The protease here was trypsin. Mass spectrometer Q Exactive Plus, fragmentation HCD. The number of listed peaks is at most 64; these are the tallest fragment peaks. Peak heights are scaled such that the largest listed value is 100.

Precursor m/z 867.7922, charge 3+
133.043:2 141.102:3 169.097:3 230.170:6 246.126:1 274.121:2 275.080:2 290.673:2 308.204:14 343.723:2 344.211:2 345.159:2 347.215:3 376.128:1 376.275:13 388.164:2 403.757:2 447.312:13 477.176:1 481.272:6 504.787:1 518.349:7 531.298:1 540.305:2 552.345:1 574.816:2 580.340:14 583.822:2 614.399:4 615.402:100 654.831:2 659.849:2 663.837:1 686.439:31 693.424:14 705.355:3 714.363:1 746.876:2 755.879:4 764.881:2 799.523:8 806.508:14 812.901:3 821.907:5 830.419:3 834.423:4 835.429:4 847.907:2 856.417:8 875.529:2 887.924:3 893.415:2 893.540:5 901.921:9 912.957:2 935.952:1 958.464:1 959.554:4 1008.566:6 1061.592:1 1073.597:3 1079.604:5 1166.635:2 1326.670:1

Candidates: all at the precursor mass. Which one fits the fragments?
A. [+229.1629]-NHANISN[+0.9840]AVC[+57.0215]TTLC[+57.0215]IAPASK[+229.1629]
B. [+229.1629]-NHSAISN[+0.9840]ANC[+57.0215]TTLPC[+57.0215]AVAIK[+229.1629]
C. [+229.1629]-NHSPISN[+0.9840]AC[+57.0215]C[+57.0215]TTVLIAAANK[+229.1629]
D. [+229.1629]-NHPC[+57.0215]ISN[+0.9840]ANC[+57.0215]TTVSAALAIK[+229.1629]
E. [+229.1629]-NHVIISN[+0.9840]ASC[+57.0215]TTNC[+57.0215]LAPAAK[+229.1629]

E = [+229.1629]-NHVIISN[+0.9840]ASC[+57.0215]TTNC[+57.0215]LAPAAK[+229.1629]. b and y ions matched in the spectrum: 3 for A, 4 for B, 4 for C, 3 for D and 32 for E.

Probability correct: 99%
Marked peaks:
376.275 → y1+
447.312 → y2+
518.349 → y3+
615.402 → y4+
308.204 → y4++
686.439 → y5+
343.723 → y5++
799.523 → y6+
959.554 → y7+
1073.597 → y8+
344.211 → b1+
481.272 → b2+
580.340 → b3+
290.673 → b3++
693.424 → b4+
347.215 → b4++
806.508 → b5+
403.757 → b5++
893.540 → b6+
1008.566 → b7+
504.787 → b7++
1079.604 → b8+
540.305 → b8++
1166.635 → b9+
583.822 → b9++
1326.670 → b10+
663.837 → b10++
714.363 → b11++
764.881 → b12++
821.907 → b13++
901.921 → b14++
958.464 → b15++
875.529 → b6-H2O+
1061.592 → b8-H2O+
531.298 → b8-H2O++
574.816 → b9-H2O++
654.831 → b10-H2O++
705.355 → b11-H2O++
755.879 → b12-H2O++
812.901 → b13-H2O++
893.415 → b14-NH3++
552.345 → a3+
141.102 → int AP-CO
169.097 → int AP
246.126 → int C[+57.0215]L-CO
274.121 → int C[+57.0215]L
275.080 → int NC[+57.0215]
345.159 → int C[+57.0215]LA
376.128 → int TNC[+57.0215]
388.164 → int NC[+57.0215]L
477.176 → int C[+57.0215]TTN
133.043 → C(cam) immonium
230.170 → whole tag